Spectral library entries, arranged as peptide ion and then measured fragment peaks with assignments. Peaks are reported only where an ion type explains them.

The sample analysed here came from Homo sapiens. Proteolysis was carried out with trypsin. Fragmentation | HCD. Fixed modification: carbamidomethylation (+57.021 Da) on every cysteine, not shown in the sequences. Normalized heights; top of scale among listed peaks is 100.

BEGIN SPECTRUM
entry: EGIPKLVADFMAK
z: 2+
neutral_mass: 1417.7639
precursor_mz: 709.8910
104.053 [21] M immonium
120.081 [47] F immonium
129.102 [92] y1-H2O
130.086 [20] y1-NH3
147.113 [39] y1
169.060 [10] b2-H2O
187.071 [44] b2
200.139 [11] y2-H2O
201.123 [8] y2-NH3
218.150 [36] y2
226.155 [74] internal-PK
272.159 [7] a3
300.155 [11] b3
339.239 [18] internal-IPK
349.191 [12] y3
438.307 [8] internal-PKLV
496.258 [29] y4
509.347 [6] internal-PKLVA
511.788 [13] y9 2+
560.315 [100] y10 2+
611.285 [9] y5
624.371 [13] internal-PKLVAD
682.322 [27] y6
700.883 [22] p-H2O 2+
701.386 [23] p-H2O 2+ isotope
781.391 [35] y7
894.474 [58] y8
923.518 [11] b9
1022.567 [11] y9
1070.591 [8] b10
1119.622 [48] y10
END SPECTRUM
Certainty: 99%

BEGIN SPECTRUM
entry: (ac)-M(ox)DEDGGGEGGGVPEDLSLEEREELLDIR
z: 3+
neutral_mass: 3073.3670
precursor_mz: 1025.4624
175.119 [7] y1
190.053 [36] b1
245.077 [16] internal-DE
288.203 [76] y2
305.080 [13] b2
360.103 [9] internal-DED
417.124 [7] internal-DEDG
434.122 [6] b3
549.151 [6] b4
606.171 [8] b5
645.181 [8] b6-H2O
663.193 [12] b6
720.213 [8] b7
751.396 [5] y12 2+
807.938 [14] y13 2+
831.250 [6] b8-H2O
849.254 [5] b8
865.456 [6] y14 2+
978.498 [100] y16 2+
1028.042 [6] y17 2+
1056.545 [15] y18 2+
1085.062 [18] y19 2+
1113.566 [50] y20 2+
1178.087 [9] y21 2+
1206.603 [15] y22 2+
1235.114 [10] y23 2+
1263.625 [15] y24 2+
END SPECTRUM
Certainty: 99%

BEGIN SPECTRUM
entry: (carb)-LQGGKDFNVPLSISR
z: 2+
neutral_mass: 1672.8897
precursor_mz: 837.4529
129.102 [45] a1
157.097 [8] b1
175.119 [15] y1
186.087 [9] internal-QG
186.123 [13] internal-GK
243.146 [5] internal-GGK
245.124 [4] y2-NH3
262.152 [9] y2
285.155 [3] b2
325.151 [3] b3-NH3
342.178 [4] b3
375.233 [3] y3
462.268 [9] y4
638.361 [4] y11 2+
672.405 [100] y6
695.378 [8] y13 2+
741.893 [3] b14-NH3 2+
750.398 [5] b14 2+
750.904 [16] y14-NH3 2+
771.470 [17] y7
885.520 [17] y8
1032.582 [27] y9
1147.610 [31] y10
1275.687 [3] y11
1332.736 [4] y12
1389.752 [21] y13
END SPECTRUM
Certainty: 99%